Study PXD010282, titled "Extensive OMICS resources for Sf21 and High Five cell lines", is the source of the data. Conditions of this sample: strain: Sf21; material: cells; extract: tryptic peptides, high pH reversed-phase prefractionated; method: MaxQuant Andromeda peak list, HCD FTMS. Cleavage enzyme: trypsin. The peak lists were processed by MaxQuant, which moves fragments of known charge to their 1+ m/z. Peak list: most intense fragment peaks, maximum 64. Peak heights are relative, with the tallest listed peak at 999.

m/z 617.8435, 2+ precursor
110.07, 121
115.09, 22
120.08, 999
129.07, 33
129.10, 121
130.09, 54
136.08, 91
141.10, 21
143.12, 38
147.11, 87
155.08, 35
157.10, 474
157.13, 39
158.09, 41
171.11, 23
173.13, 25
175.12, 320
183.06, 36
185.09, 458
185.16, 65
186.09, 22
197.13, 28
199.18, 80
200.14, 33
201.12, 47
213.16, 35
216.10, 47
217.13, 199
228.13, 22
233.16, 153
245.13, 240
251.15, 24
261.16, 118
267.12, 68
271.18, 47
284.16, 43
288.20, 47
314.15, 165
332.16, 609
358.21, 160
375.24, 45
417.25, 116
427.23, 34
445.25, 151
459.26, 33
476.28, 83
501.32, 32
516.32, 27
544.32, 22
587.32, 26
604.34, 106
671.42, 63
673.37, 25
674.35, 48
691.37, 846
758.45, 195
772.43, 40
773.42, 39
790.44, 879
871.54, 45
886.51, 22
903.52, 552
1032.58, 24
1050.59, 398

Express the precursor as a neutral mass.
1233.672 Da. Working: subtract the proton mass 1.00728 from the m/z, then multiply by 2.

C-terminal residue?
Arginine (R)

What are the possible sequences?
- SPFLVSQTSLR [99%]

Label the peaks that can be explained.
175.12	y1
288.20	y2
375.24	y3
476.28	y4
604.34	y5
691.37	y6
790.44	y7
903.52	y8
1050.59	y9
185.09	b2
332.16	b3
445.25	b4
544.32	b5
158.09	y1-17
271.18	y2-17
358.21	y3-17
459.26	y4-17
587.32	y5-17
673.37	y6-18
674.35	y6-17
772.43	y7-18
1032.58	y9-18
314.15	b3-18
427.23	b4-18
157.10	a2
417.25	a4
516.32	a5
173.13	int(SL-28)
185.16	int(LV-28)
201.12	int(SL)
213.16	int(LV)
216.10	int(SQ)
217.13	int(PF-28)
233.16	int(FL-28)
245.13	int(PF)
261.16	int(FL)
120.08	immonium F

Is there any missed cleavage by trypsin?
None were missed.